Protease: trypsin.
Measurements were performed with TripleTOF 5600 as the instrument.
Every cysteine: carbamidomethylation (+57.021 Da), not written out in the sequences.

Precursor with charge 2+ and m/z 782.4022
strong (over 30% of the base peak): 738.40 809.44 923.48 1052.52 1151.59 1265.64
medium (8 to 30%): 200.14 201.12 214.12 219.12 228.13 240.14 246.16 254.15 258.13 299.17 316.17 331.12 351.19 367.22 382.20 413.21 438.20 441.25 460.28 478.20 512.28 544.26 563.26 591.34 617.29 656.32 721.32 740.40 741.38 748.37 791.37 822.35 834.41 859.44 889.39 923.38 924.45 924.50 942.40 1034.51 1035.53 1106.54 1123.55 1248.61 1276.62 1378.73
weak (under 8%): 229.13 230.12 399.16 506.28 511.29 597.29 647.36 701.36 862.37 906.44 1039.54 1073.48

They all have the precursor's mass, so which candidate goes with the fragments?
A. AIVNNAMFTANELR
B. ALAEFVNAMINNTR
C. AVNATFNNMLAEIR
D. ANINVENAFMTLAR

Best fit: D
For the b and y ions, the match counts are 3 for A, 1 for B, 1 for C and 11 for D.

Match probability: 99%
Labelled peaks: NI-CO internal (200.14); NI internal (228.13); y2-NH3 (229.13); b3 (299.17); b4 (413.21); NINV internal (441.25); y4 (460.28); b5 (512.28); y6 (738.40); y7 (809.44); y8-NH3 (906.44); y8 (923.48); y9-H2O (1034.51); y9 (1052.52); y10 (1151.59); y11-NH3 (1248.61); y11 (1265.64); y12 (1378.73)